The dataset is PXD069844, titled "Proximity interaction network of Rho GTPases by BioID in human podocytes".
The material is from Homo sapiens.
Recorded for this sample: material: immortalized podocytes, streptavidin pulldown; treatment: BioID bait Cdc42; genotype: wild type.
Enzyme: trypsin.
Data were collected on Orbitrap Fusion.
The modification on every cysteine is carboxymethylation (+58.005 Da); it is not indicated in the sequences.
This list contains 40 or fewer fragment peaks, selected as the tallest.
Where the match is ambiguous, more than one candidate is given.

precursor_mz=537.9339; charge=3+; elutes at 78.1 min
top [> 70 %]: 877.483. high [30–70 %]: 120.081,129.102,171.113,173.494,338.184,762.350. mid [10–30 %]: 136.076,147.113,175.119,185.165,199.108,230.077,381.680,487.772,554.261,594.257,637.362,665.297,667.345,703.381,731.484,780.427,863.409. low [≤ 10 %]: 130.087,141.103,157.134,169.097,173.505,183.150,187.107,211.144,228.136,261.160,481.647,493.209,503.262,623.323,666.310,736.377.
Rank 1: M(+15.99)KLNISFPATGCQK (99%)
Modified residues: oxidation on M1 | Monoisotopic mass: 1610.7796 Da | Error: +0.1 ppm | From protein: Small ribosomal subunit protein eS6 (RPS6, P62753) | Protein positions: 1-14 | Organism: Homo sapiens
Fragment assignments:
| m/z | ion |
|---|---|
| 120.081 | imm F |
| 129.102 | y1-H2O |
| 130.087 | y1-NH3 |
| 147.113 | y1 |
| 381.680 | y7 2+ |
| 493.209 | y4 |
| 503.262 | b4 |
| 594.257 | y5 |
| 665.297 | y6 |
| 703.381 | b6 |
| 762.350 | y7 |